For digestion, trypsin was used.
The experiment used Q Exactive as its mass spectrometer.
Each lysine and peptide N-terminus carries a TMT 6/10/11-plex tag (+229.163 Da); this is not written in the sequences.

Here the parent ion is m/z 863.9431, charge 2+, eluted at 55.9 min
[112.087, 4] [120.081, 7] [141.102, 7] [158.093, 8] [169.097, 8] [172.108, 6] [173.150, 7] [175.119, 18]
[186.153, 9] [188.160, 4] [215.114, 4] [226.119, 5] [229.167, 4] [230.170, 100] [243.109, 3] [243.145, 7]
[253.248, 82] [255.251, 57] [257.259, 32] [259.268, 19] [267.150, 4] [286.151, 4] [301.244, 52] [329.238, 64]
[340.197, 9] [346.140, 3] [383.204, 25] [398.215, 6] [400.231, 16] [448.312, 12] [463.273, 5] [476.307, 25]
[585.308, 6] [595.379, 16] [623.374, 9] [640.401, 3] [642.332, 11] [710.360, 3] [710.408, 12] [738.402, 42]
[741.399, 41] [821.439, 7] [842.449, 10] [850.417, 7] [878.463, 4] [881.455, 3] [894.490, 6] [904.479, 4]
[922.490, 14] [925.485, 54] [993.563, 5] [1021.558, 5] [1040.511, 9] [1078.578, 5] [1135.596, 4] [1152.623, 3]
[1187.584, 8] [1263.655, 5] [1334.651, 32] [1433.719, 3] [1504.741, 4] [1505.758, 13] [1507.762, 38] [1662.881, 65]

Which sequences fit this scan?
1) VFFDM(+15.99)TVGGQPAGR: 99%

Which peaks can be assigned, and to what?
[(112.09, "immonium R-NH3"), (120.08, "immonium F"), (158.09, "y1-NH3"), (175.12, "y1"), (215.11, "y2-NH3"), (226.12, "PAG internal"), (230.17, "intact tag"), (243.11, "GGQ internal"), (286.15, "y3-NH3"), (301.24, "a1"), (329.24, "b1"), (383.20, "y4-NH3"), (400.23, "y4"), (448.31, "a2"), (476.31, "b2"), (585.31, "y6"), (595.38, "a3"), (623.37, "b3"), (642.33, "y7"), (710.41, "a4"), (738.40, "b4"), (741.40, "y8"), (821.44, "b5-CH4SO"), (842.45, "y9"), (922.49, "b6-CH4SO"), (925.49, "y10-CH4SO"), (1021.56, "b7-CH4SO"), (1040.51, "y11-CH4SO"), (1078.58, "b8-CH4SO"), (1135.60, "b9-CH4SO"), (1187.58, "y12-CH4SO"), (1263.66, "b10-CH4SO"), (1334.65, "y13-CH4SO")]

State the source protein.
Peptidyl-prolyl cis-trans isomerase (KIW84_074055, A0A9D4VQB0, Pisum sativum), residues 6 to 19.